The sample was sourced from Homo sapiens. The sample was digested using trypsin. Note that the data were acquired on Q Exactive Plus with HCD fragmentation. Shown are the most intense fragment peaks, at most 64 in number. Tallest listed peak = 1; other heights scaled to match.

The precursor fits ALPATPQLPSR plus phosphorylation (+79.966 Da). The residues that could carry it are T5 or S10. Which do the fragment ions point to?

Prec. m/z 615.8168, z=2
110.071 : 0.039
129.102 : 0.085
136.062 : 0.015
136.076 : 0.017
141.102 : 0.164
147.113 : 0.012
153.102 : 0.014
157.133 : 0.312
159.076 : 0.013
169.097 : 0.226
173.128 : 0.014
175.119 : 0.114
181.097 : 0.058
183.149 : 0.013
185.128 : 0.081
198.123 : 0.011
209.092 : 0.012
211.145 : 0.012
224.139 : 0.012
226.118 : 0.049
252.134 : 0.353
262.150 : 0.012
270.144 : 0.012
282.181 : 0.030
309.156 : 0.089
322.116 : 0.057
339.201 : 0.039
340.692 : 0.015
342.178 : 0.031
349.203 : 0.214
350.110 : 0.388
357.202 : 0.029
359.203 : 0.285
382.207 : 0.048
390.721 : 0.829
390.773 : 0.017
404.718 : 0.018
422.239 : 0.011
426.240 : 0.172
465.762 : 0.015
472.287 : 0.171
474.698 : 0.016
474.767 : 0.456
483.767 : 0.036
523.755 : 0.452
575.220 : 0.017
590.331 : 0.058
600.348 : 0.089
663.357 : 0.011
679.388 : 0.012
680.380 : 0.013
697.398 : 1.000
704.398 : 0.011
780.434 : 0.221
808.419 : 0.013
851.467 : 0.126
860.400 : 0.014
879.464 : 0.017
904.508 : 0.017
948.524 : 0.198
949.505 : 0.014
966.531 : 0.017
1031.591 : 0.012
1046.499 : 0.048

The ion evidence from y6 2+ at 349.203, y3 at 359.203 and y6 at 697.398 matches a modified T5 and not a modification on S10. T5 carries the modification: ALPAT(ph)PQLPSR.

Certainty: 99%
Interpreted peaks:
175.119	y1
262.150	y2
359.203	y3
472.287	y4
600.348	y5
697.398	y6
349.203	y6 2+
1046.499	y9
523.755	y9 2+
185.128	b2
282.181	b3
342.178	y3-NH3
679.388	y6-H2O
340.692	y6-NH3 2+
780.434	y7-H3PO4
860.400	y7-H2O
390.721	y7-H3PO4 2+
851.467	y8-H3PO4
426.240	y8-H3PO4 2+
948.524	y9-H3PO4
474.767	y9-H3PO4 2+
157.133	a2
141.102	int PA-CO
169.097	int PA
183.149	int LP-CO
198.123	int PQ-CO
211.145	int LP
226.118	int PQ
339.201	int PQL
350.110	int PAT(ph)
575.220	int PAT(ph)PQ